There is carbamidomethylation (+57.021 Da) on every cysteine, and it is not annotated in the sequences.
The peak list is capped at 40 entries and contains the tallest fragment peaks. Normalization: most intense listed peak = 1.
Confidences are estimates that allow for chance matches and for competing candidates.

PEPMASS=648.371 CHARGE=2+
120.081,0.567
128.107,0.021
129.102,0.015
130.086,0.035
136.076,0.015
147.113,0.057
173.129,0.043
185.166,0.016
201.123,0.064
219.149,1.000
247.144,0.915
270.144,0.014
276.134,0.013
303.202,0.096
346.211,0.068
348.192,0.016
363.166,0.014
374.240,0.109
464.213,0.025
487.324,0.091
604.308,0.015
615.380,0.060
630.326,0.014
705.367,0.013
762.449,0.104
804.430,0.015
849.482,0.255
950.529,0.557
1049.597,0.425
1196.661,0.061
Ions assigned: 147.113 (y1); 303.202 (y3); 374.240 (y4); 487.324 (y5); 615.380 (y6); 762.449 (y7); 849.482 (y8); 950.529 (y9); 1049.597 (y10); 1196.661 (y11); 247.144 (b2); 346.211 (b3); 129.102 (y1-H2O); 130.086 (y1-NH3); 219.149 (a2); 173.129 (int VT-CO); 201.123 (int VT); 276.134 (int FQ); 348.192 (int FVT); 363.166 (int SFQ); 464.213 (int TSFQ); 120.081 (Imm-F)
Sequence: VFVTSFQLAGVK (99%)
Mods: none; Molecular formula: C62H98N14O16; Backbone bonds with an ion: 10 of 11; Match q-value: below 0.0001; Protein: Archaeal A1A0-type ATP synthase, subunit F (atpF, A0A060HNI0); Residues: 10-21; Species: Nitrososphaera viennensis; Observed mass: 1294.727 Da; Residues the ladder does not order: G10-V11

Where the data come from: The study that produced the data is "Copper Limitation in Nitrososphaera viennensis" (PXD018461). Sample: Nitrososphaera viennensis EN76. The sample: strain: EN76; material: cells; treatment: copper limitation (TETA chelator); time: 13 days; extract: TRIzol protein extract. Peptides were generated by digestion with trypsin. Instrument of acquisition: Q Exactive Plus. These are deconvoluted peaks, so an ion of higher charge, the precursor included, can appear at its 1+ m/z.